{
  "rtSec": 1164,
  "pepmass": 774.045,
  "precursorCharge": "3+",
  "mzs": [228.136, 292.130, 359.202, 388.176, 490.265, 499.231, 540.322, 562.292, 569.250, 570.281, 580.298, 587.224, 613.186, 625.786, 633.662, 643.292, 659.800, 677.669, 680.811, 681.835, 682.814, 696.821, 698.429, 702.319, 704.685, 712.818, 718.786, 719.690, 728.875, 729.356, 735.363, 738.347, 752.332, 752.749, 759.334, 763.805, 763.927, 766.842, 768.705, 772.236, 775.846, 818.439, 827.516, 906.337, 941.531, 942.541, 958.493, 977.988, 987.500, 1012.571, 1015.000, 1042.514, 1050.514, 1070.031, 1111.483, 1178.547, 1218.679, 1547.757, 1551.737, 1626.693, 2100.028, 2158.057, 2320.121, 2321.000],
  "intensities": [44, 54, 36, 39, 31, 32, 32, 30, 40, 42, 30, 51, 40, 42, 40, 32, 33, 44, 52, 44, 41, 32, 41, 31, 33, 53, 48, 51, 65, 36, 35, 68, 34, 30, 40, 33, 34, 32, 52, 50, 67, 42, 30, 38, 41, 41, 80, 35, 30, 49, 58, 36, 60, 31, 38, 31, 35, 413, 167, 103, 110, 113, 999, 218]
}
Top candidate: YGAGGGTNSVAYVHEYILAYSK
Confidence in the match: 60%
Neutral mass: 2319.113 Da
Annotated peaks:
prec: 2320.121
y20: 2100.028
b16: 1626.693
y12^2: 728.875
y20^2: 1050.514
y19^2: 1015.000
b3: 292.130
y21^3: 719.690
y18-17^2: 977.988
y21-18^2: 1070.031
y9^2: 562.292

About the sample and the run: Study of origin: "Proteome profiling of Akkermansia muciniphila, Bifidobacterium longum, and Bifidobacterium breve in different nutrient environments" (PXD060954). The sample comes from Akkermansia muciniphila ATCC BAA-835. Digestion of the proteins employed trypsin. Acquired on timsTOF Pro.